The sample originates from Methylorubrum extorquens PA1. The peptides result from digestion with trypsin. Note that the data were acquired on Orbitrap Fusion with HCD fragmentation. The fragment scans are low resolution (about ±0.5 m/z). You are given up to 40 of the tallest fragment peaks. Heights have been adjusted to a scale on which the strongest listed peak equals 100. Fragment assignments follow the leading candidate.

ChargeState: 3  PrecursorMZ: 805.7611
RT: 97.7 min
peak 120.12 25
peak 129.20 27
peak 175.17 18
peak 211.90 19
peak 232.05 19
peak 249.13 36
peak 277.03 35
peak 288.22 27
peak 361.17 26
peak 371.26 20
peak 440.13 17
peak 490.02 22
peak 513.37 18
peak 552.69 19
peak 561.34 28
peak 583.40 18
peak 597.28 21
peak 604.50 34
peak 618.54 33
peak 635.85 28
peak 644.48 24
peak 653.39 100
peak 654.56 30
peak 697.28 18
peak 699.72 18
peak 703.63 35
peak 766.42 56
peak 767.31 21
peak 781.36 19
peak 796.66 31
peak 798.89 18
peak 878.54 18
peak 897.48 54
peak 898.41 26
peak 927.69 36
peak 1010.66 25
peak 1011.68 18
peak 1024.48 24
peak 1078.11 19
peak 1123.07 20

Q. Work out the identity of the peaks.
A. 175.17 y1; 232.05 y2; 361.17 y3; 653.39 y5; 766.42 y6; 897.48 y7; 1010.66 y8; 277.03 b2; 618.54 b11^2; 703.63 b13^2; 249.13 a2; 654.56 y5 isotope; 767.31 y6 isotope; 898.41 y7 isotope; 1011.68 y8 isotope

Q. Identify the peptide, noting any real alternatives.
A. IYSMTKPLTSLAVLMLYEEGR
Certainty: 0.99

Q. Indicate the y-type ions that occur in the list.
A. y1, y2, y3, y5, y6, y7 and y8.

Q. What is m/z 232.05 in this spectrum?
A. What appears at m/z 232.05 is y2, namely the last 2 residues (GR), charge 1+.

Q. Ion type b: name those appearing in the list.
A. b2, b11 and b13.

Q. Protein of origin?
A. Beta-lactamase family protein (KEC54_25345, A0AAX3WGJ2), residues 71 to 91; the same sequence is also encoded elsewhere (other genes: 2).